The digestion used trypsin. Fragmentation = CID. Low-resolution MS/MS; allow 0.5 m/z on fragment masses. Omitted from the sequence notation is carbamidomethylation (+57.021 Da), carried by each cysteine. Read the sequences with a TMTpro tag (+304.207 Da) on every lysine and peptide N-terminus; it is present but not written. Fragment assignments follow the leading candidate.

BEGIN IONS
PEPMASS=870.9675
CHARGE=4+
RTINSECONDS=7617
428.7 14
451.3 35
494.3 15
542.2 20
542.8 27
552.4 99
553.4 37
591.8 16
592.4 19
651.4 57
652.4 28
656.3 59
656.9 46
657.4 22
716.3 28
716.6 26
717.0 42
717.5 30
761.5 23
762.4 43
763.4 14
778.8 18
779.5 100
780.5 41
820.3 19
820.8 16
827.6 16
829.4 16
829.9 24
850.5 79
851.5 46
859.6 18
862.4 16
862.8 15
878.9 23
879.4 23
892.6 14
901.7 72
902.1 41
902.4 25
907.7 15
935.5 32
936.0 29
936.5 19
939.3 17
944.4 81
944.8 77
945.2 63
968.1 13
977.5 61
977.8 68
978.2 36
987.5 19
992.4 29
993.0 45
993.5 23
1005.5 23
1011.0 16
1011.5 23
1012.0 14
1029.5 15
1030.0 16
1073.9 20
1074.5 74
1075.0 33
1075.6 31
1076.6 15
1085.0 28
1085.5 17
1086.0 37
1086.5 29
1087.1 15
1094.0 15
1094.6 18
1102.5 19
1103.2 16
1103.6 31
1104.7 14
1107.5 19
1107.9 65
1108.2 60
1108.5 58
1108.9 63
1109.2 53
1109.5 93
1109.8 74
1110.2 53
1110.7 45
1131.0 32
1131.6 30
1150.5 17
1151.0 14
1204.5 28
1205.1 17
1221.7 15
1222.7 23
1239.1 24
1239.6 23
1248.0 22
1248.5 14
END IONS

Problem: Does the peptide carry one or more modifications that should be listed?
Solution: No, none to report.

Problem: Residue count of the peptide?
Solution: 22 residues long.

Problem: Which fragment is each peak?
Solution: [(451.3, "y1"), (552.4, "y2"), (651.4, "y3"), (779.5, "y4"), (850.5, "y5"), (987.5, "y6"), (1221.7, "y8"), (1086.0, "y16^2+"), (1109.5, "b4"), (656.3, "b6^2+"), (935.5, "b11^2+"), (993.0, "b12^2+"), (1131.0, "b14^2+"), (901.7, "b18^3+"), (944.4, "b19^3+"), (977.5, "b20^3+"), (761.5, "y4-H2O"), (1074.5, "y7 or b13^2+"), (553.4, "y2 M+1"), (652.4, "y3 M+1"), (780.5, "y4 M+1"), (851.5, "y5 M+1")]

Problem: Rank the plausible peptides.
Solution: EENKSDMNTVLNYIFSHAQVTK (prob. 99%)

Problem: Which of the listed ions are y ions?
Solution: y1, y2, y3, y4, y5, y6, y8 and y16.

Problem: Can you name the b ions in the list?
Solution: b4, b6, b11, b12, b14, b18, b19 and b20.

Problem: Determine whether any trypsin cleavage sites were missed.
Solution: The missed-cleavage count is 1, with no cut after K4.

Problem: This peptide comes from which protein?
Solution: Acetyl-CoA carboxylase 1 (ACACA, Q13085), residues 1015 to 1036.